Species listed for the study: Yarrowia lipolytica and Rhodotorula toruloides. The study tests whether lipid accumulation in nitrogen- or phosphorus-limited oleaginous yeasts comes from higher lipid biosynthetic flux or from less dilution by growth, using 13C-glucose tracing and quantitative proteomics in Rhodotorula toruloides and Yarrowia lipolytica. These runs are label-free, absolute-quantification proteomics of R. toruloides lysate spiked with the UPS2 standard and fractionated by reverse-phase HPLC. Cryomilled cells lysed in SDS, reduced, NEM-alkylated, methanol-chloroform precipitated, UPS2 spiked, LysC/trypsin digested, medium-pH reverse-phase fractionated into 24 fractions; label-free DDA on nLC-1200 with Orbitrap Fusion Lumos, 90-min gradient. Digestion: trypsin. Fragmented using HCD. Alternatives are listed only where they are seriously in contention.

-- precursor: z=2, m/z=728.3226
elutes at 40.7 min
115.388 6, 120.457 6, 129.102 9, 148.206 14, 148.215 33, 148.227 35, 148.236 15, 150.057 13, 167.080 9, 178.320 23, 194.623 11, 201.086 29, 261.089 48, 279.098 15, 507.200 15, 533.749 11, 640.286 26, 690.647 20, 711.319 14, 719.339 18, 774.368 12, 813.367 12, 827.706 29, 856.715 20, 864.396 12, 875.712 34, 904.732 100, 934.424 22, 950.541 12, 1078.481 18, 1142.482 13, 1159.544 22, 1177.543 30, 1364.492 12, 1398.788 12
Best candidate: AELPEHEQGSVEM (prob. 99%)
Chemical formula: C60H94N16O24S
Calculated mass: 1454.6348 Da
Mass error: -2.8 ppm
Specificity: one end was not made by the enzyme
Order not shown by the fragments: A1-E2, P4-Q8, G9-S10
Peak labels:
y1 150.057
y2 279.098
y10 1142.482
b2 201.086
b8 934.424
b10 1078.481
b11 1177.543
y2-H2O 261.089
b11-H2O 1159.544